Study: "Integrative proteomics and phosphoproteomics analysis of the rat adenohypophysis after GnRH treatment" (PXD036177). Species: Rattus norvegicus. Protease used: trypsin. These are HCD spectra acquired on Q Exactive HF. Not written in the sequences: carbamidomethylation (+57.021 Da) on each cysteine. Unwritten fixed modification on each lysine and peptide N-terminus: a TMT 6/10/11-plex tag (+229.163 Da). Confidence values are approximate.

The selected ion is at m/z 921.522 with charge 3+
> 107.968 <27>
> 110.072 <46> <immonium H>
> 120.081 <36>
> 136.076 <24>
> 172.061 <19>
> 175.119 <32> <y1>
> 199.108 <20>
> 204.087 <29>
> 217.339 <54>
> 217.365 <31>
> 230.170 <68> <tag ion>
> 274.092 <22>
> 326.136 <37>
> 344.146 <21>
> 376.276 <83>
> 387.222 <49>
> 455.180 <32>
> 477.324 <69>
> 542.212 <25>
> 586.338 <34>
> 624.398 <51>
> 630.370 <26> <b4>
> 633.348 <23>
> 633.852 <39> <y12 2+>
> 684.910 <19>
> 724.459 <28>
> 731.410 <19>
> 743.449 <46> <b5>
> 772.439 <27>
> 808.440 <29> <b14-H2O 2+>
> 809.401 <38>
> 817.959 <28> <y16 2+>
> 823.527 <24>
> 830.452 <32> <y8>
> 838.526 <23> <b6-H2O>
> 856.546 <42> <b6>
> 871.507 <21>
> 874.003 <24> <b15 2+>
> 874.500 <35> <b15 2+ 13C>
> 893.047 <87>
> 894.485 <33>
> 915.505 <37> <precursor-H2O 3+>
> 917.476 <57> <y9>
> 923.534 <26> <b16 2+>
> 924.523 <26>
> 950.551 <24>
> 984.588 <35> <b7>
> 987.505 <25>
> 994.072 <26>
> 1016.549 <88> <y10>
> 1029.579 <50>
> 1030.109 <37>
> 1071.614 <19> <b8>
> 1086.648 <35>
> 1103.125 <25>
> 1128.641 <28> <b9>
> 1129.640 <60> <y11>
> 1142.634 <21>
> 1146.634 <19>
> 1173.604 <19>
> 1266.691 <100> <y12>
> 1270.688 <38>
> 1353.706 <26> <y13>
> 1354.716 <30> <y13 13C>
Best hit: ALDTLIQSGPALSHLVSQTAAQVGR - 0.99
Modifications: only the fixed ones; Monoisotopic mass: 2761.5289 Da; Explained intensity: 42%; Bonds covered: 13 of 24; Protein's organism: Rattus norvegicus; Order not shown by the fragments: A1-T4, P10-L12, Q18-G24